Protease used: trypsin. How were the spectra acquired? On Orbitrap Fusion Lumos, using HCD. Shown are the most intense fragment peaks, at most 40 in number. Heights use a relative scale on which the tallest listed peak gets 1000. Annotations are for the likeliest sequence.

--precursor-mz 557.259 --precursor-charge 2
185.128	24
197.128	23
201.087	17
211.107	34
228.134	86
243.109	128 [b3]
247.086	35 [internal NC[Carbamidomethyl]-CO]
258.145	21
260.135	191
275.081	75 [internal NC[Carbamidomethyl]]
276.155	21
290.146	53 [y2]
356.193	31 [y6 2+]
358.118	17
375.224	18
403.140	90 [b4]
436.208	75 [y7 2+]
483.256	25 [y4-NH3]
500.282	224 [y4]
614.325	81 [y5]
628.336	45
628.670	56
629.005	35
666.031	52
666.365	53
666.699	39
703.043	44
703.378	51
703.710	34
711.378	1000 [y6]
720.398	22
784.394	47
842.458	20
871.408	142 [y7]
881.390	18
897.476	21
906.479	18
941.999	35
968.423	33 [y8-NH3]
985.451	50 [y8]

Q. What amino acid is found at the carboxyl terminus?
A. Arginine, symbol R.

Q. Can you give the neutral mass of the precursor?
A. The expression (m/z − 1.00728) × 2 evaluates to 1112.503 Da.

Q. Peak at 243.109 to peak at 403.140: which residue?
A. They sit 160.031 apart, and that matches cysteine (C) with carbamidomethylation (residue mass 160.031).

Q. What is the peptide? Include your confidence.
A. GANC[Carbamidomethyl]PNPLDR
ID confidence: 0.99

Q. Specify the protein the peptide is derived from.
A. NAD-dependent epimerase/dehydratase domain-containing protein (CTHT_0024870, G0S5N2, Chaetomium thermophilum), residues 116 to 125.